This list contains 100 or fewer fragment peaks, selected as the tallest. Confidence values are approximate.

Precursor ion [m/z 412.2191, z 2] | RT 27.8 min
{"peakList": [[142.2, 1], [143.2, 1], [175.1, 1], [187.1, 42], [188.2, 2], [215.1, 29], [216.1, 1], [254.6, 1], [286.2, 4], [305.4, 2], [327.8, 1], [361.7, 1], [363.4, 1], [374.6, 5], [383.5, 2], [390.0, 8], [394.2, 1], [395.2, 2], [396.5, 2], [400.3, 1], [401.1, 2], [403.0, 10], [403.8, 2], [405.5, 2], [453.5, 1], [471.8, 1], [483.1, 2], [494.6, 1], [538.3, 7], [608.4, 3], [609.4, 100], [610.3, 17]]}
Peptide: TIAQ(deam)YAR
Confidence in the match: fairly high
Alternative assignments: -
Calculated monoisotopic mass: 822.4236 Da; Explained intensity: 81%; Backbone bonds with an ion: 2 of 6; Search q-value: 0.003; Neutral mass: 822.424 Da; Stretches of unproven order: T1-I2, Q4-R7
Fragment ions: [(187.1, "a2"), (215.1, "b2"), (286.2, "b3"), (403.0, "p-H2O²⁺"), (538.3, "y4"), (609.4, "y5"), (610.3, "y5 M+1")]

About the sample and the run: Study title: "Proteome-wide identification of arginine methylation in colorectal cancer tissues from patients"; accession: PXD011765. This sample is of Homo sapiens origin. Pooled tumour tissue lysed in urea, reduced, alkylated, trypsin digested, C18 desalted; PTMScan MMA or ADMA motif antibody enrichment; nanoLC C18 120-min gradient, LTQ Orbitrap Velos top-20 data-dependent CID. Sample details: material: colon tumour tissue, pooled from 10 patients; clinical group: colorectal cancer stage II and III. The digest was prepared with trypsin. These are CID spectra acquired on LTQ Orbitrap Velos. Fragment m/z values are accurate only to about 0.5.